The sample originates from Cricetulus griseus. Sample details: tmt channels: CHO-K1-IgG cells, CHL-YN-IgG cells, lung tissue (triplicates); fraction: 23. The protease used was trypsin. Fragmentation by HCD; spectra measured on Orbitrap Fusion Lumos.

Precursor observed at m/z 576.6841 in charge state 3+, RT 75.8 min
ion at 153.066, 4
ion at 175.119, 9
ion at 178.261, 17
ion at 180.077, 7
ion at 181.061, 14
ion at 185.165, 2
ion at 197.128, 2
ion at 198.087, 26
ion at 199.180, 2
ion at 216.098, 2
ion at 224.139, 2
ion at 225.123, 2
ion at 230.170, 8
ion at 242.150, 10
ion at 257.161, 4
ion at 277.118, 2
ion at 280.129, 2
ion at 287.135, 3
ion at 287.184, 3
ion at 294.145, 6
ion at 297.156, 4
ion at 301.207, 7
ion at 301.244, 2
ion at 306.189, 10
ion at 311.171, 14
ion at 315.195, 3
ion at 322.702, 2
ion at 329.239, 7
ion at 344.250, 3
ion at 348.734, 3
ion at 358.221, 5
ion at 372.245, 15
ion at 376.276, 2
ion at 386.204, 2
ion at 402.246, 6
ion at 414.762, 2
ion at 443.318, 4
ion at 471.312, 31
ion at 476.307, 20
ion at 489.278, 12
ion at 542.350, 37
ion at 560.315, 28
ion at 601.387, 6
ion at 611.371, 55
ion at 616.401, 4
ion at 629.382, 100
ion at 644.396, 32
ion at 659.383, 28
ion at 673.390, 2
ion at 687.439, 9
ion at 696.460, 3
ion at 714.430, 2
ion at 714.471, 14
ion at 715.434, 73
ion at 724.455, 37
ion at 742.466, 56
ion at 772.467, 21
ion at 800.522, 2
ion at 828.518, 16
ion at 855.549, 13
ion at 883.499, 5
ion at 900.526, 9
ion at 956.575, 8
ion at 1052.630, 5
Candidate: (tmt)-VFPAALQLVASGAVR (prob. 0.99)
PTMs: a TMT 6/10/11-plex tag on the N-terminus; Elemental formula: C77[13C]4H135N20[15N]O20; Intensity explained: 40%; Species: Cricetulus griseus; Measured neutral mass: 1727.030 Da
Identified fragments: y1 = 175.119; internal ASG-H2O = 198.087; internal ASG = 216.098; intact tag = 230.170; y2-NH3 = 257.161; internal ASGA = 287.135; a1 = 301.244; b1 = 329.239; y4 = 402.246; b2 = 476.307; y5 = 489.278; y6 = 560.315; a4 = 616.401; b4 = 644.396; y7 = 659.383; a5 = 687.439; b5 = 715.434; y8 = 772.467; a6 = 800.522; b6 = 828.518; y9-NH3 = 883.499; y9 = 900.526; b7 = 956.575; b8-NH3 = 1052.630